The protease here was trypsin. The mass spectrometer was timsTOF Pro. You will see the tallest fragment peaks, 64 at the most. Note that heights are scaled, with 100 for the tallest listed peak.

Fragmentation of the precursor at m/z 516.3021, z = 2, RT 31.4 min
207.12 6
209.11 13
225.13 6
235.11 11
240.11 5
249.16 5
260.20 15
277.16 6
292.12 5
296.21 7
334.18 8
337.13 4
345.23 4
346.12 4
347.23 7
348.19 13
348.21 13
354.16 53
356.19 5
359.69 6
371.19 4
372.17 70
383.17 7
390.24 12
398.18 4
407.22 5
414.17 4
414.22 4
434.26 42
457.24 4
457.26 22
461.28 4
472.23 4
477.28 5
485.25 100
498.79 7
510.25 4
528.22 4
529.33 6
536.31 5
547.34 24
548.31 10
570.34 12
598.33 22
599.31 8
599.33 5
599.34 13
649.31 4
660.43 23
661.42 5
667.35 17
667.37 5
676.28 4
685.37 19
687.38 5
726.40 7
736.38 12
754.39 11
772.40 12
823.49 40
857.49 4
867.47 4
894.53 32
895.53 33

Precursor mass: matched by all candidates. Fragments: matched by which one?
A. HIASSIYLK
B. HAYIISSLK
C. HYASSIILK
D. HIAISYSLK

Answer: B, HAYIISSLK. Tally of matched b and y ions: 3 for A, 13 for B, 5 for C and 5 for D.

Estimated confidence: almost certain, 99%
Peak labels:
b2	209.11
int YI-CO	249.16
y2	260.20
int YI	277.16
b6-H2O++	334.18
y3	347.23
int AYI	348.19
b3-H2O	354.16
b3	372.17
int YII	390.24
y4	434.26
a4	457.26
int AYII	461.28
b4	485.25
y5-H2O	529.33
y5	547.34
a5	570.34
b5	598.33
y6	660.43
b6-H2O	667.35
b6	685.37
b7-H2O	754.39
b7	772.40
y7	823.49
b8-H2O	867.47
y8	894.53
y8 isotope	895.53